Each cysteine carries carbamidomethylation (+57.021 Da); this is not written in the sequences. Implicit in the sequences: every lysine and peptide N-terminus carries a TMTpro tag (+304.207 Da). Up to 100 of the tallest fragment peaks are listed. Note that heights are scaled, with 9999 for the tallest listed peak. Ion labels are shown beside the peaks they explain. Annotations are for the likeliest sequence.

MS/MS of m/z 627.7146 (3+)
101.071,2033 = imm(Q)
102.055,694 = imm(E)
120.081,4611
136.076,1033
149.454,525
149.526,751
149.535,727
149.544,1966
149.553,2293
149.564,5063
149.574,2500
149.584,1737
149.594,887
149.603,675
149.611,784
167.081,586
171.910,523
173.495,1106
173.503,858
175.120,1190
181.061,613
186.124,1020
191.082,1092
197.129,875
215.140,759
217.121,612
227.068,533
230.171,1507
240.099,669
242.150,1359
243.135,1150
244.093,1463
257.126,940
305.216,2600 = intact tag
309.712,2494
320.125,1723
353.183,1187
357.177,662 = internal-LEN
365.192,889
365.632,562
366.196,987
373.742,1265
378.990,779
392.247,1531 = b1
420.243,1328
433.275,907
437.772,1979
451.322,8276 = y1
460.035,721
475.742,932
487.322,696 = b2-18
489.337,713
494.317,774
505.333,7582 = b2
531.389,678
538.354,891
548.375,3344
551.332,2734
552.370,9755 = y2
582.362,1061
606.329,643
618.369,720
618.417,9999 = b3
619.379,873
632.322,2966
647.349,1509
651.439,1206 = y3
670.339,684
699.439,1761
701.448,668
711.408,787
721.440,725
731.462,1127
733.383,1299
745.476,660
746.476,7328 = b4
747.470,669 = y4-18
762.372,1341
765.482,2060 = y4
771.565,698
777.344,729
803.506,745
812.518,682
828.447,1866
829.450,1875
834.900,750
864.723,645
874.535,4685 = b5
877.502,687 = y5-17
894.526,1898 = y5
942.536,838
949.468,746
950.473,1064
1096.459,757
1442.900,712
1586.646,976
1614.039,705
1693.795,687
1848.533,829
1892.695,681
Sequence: SLLQQLENVTK (0.99)
PTMs: only the fixed ones
Chemical formula: C71[13C]14H147N17[15N]4O25
Calculated monoisotopic mass: 1880.1228 Da
Share of listed intensity explained: 39%
Cleavages seen: 10 of 10
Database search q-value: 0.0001
Source protein: E3 ubiquitin-protein ligase TRIM33 (Trim33, Q99PP7)
Taxon: Mus musculus
Observed mass: 1880.122 Da
Order not fixed by the main ion series: none

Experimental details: The analysed material came from Mus musculus. Digestion of the proteins employed trypsin. Tandem mass spectra were obtained on Orbitrap Fusion by means of HCD fragmentation.